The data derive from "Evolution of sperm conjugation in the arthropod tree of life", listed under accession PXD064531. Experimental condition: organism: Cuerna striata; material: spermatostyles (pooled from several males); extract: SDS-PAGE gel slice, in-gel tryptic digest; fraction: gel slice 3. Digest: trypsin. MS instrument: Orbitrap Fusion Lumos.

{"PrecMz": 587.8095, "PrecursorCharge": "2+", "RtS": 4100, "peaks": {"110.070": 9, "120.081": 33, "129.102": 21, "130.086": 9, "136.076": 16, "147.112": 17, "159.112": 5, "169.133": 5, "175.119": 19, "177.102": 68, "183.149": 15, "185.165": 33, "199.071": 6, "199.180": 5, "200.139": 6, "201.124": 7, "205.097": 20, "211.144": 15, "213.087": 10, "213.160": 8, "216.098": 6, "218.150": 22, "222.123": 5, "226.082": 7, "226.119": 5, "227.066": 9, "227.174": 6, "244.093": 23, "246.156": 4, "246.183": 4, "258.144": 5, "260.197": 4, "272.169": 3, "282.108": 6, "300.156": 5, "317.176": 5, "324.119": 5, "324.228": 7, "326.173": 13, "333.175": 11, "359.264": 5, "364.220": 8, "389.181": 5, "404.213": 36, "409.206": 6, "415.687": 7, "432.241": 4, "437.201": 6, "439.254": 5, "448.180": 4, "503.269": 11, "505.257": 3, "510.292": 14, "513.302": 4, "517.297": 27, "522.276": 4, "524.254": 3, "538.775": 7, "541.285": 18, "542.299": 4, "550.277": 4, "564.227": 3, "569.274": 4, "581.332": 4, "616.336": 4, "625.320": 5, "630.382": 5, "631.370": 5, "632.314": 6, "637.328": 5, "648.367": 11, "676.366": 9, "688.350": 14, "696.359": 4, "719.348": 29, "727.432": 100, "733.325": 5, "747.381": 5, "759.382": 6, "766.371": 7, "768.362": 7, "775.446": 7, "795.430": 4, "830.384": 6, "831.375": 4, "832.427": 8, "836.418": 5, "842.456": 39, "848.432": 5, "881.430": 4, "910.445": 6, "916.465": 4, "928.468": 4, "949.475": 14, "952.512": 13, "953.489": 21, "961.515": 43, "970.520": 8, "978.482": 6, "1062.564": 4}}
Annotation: 727.432 = y7, 177.102 = a2, 404.213 = y4, 120.081 = imm. F, 517.297 = y5, 244.093 = internal-QD, 218.150 = y2, 953.489 = y9-NH3, 129.102 = y1-H2O, 205.097 = b2, 147.112 = y1, 211.144 = internal-PI, 183.149 = internal-PI-CO, 510.292 = internal-PIIAD, 326.173 = internal-DPI, 952.512 = y9-H2O, 333.175 = y3, 213.087 = internal-DP, 130.086 = y1-NH3, 364.220 = y7²⁺, 970.520 = y9, 324.228 = internal-PII, 201.124 = y2-NH3, 216.098 = internal-QD-CO, 200.139 = y2-H2O, 439.254 = internal-DPII, 630.382 = y6, 300.156 = internal-IAD, 448.180 = b4, 581.332 = internal-PIIADA
Likeliest peptide: GFQDPIIADAK
Chance of being right: 99%
Molecular formula: C53H83N13O17
Theoretical neutral mass: 1173.6030 Da
Error: +1.2 ppm
Explained intensity: 50%
Bond coverage: 8 of 10
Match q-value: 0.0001
From protein: Calponin-homology (CH) domain-containing protein (g.39510, A0A1B6EYM8)
Position in protein: 268-278
Likely also present: ILTTMAAEGLR, charge 2, m/z 588.33; its peaks: 175.119 = y1, 227.174 = b2, 616.336 = y6, 747.381 = y7, 848.432 = y8, 949.475 = y9, 1062.564 = y10